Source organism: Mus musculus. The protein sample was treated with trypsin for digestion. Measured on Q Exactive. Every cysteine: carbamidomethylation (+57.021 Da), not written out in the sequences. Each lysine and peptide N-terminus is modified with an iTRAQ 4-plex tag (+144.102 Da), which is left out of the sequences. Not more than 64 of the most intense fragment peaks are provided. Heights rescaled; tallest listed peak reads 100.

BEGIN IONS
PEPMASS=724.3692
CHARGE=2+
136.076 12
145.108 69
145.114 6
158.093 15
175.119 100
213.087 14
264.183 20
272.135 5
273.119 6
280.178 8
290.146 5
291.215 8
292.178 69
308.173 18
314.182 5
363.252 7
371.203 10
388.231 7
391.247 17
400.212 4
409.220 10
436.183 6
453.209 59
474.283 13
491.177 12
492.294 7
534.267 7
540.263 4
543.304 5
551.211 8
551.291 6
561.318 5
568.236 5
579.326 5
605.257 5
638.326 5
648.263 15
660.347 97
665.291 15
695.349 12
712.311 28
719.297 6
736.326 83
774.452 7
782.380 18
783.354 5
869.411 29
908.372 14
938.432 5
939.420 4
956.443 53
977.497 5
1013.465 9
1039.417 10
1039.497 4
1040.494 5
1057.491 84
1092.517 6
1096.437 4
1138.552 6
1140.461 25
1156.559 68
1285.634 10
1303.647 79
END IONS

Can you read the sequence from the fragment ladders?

The uncharged mass of the precursor at m/z 724.3692 (2+) is 1446.724 Da.

y ladder, starting at 19.018 for water plus a proton, read from the C-terminus:
y1 175.119: +156.101 = R
y? 388.231: +213.112 = possibly G + R, or N + V (order not shown)
y? 551.291: +163.060 = Y
y? 638.326: +87.035 = S
y? 695.349: +57.023 = G
y? 782.380: +87.031 = S
y? 869.411: +87.031 = S
y? 956.443: +87.032 = S
y? 1057.491: +101.048 = T
y? 1156.559: +99.068 = V
Delta mass, final y ion to intact peptide (MH+): 291.17 = F with the terminal +144.10

For the b series, read from the N-terminus and start from a proton (1.007):
b1 292.178: +291.171 = F with the terminal +144.10
b2 391.247: +99.069 = V
b3 492.294: +101.047 = T
b4 579.326: +87.032 = S

Partial sequence: FVTSSSGSY{213.112}R.

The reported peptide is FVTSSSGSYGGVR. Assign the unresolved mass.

The gap of 213.112 is GGV, calculated 213.111.
The whole peptide comes to 1446.722 Da, against 1446.724 measured.

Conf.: almost certain
Matched peaks: y1 +R = 175.119, y4 +GGV = 388.231, y5 +Y = 551.291, y6 +S = 638.326, y7 +G = 695.349, y8 +S = 782.380, y9 +S = 869.411, y10 +S = 956.443, y11 +T = 1057.491, y12 +V = 1156.559, b1 +F = 292.178, b2 +V = 391.247, b3 +T = 492.294, b4 +S = 579.326, y1-NH3 = 158.093, y3-NH3 = 314.182, y4-NH3 = 371.203, y5-NH3 = 534.267, y10-H2O = 938.432, y10-NH3 = 939.420, y12-H2O = 1138.552, b3-H2O = 474.283, b4-H2O = 561.318, a1 = 264.183, a2 = 363.252, immonium Y = 136.076, tag ion = 145.108